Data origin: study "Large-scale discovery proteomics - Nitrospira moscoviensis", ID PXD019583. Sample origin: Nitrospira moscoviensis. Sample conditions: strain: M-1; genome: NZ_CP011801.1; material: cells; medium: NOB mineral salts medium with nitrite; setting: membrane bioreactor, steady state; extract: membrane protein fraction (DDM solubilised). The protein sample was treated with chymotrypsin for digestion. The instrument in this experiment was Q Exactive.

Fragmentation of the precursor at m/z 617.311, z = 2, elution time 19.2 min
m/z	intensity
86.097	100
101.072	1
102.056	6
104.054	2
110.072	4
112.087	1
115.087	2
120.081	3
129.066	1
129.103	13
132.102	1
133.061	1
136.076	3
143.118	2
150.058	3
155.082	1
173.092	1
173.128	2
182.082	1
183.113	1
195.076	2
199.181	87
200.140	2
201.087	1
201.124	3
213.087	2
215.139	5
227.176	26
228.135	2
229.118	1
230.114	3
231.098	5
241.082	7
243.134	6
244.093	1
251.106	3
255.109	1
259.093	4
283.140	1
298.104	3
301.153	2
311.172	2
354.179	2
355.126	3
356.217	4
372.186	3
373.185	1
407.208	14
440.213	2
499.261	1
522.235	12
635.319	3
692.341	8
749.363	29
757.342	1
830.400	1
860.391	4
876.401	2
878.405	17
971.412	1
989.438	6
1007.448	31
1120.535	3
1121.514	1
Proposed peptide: LIEEGGIDRTM
Reliability: 99%
Alternative assignments: none
Formula: C51H88N14O19S
Calculated mass: 1232.6071 Da
Explained intensity: 84%
Backbone bonds with an ion: 10 of 10
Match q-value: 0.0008
Species: Nitrospira moscoviensis
Observed mass: 1232.607 Da
Cleavage: one end was not made by the enzyme
Residues whose order the peaks leave open: none
Ions assigned: 86.10 is Imm-L/I | 199.18 is a2 | 1007.45 is y9 | 749.36 is y7 | 227.18 is b2 | 878.41 is y8 | 407.21 is y3 | 522.24 is y4 | 692.34 is y6 | 241.08 is int(EE-H2O) | 243.13 is int(IE) | 102.06 is Imm-E | 989.44 is y9-H2O | 231.10 is int(EE-CO) | 215.14 is int(IE-CO) | 356.22 is b3 | 860.39 is y8-H2O | 259.09 is int(EE) | 635.32 is y5 | 150.06 is y1 | 201.12 is int(ID-CO) | 251.11 is y2 | 1120.54 is y10 | 228.14 is int(GGI) | 104.05 is Imm-M | 373.19 is int(DRT) | 244.09 is int(EGG) | 112.09 is Imm-R-NH3 | 229.12 is int(ID)